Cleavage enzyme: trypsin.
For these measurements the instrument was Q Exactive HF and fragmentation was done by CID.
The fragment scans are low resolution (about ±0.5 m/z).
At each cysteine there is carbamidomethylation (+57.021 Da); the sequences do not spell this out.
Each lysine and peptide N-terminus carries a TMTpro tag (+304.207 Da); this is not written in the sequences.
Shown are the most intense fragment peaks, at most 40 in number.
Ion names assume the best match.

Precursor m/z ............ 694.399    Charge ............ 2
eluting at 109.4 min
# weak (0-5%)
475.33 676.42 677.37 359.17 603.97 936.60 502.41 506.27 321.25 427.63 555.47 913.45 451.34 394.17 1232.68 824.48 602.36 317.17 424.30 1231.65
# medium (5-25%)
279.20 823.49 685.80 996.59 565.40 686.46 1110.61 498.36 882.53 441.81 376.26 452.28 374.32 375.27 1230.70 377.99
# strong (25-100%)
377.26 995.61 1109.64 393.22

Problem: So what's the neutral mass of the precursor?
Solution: 1386.783 Da; that is (m/z − 1.00728) times 2.

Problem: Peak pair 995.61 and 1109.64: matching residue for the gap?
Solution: The gap equals 114.03 and corresponds to asparagine (N), which has a residue mass of 114.04.

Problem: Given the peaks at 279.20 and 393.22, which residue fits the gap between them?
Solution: The distance between the peaks is 114.02, which fits the residue mass of asparagine (N), 114.04.

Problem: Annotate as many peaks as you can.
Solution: {"y2": 279.20, "y3": 393.22, "y4": 506.27, "y8": 913.45, "b1": 376.26, "b2": 475.33, "b4": 686.46, "b6": 882.53, "b7": 995.61, "b8": 1109.64, "y3 iso1": 394.17, "b7 iso1": 996.59, "b8 iso1": 1110.61}

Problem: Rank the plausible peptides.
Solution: AVPNPVINPY
Certainty: 99%

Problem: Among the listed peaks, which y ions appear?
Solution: y2, y3, y4 and y8.

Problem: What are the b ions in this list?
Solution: b1, b2, b4, b6, b7 and b8.